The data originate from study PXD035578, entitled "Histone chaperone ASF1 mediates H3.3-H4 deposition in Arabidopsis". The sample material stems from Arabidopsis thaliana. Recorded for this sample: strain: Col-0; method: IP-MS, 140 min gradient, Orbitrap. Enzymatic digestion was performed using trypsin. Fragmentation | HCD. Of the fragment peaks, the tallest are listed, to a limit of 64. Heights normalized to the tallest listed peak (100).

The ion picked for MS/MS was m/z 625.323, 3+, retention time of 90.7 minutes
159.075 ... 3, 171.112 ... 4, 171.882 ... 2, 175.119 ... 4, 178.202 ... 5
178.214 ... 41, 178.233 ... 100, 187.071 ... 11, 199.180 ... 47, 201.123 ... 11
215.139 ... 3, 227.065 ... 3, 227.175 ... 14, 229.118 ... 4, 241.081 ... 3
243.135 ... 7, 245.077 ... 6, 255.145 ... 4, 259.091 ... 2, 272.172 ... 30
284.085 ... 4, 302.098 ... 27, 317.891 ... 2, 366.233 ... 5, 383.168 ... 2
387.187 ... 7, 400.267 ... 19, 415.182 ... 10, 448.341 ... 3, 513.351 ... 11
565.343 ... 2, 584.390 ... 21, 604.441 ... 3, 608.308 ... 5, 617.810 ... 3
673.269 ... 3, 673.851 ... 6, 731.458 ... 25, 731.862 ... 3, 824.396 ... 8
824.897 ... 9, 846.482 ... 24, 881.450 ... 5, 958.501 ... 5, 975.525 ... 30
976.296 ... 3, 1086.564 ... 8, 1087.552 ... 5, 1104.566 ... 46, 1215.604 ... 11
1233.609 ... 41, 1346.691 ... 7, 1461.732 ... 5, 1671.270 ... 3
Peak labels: y1 (175.119); y2 (272.172); y3 (400.267); y4 (513.351); y5 (584.390); y6 (731.458); y6^2+ (366.233); y7 (846.482); y8 (975.525); y9 (1104.566); y10 (1233.609); y11 (1346.691); y11^2+ (673.851); y12 (1461.732); y14^2+ (824.396); b2 (227.175); y2-NH3 (255.145); y8-NH3 (958.501); y9-H2O (1086.564); y10-H2O (1215.604); y10-H2O^2+ (608.308); a2 (199.180); int GE-CO (159.075); int LG (171.112); int GE (187.071); int DL-CO (201.123); int LE-CO (215.139); int ED-H2O (227.065); int DL (229.118); int EE-H2O (241.081); int LE (243.135); int ED (245.077); int EE (259.091); int GED-H2O (284.085); int GED (302.098); int LGED (415.182); y14^2+ isotope (824.897)
Best match: LLGEDLEEEDFALKPR
Conf.: confident
Formula: C83H132N20O29 | Theoretical neutral mass: 1872.9469 Da | Intensity explained: 72% | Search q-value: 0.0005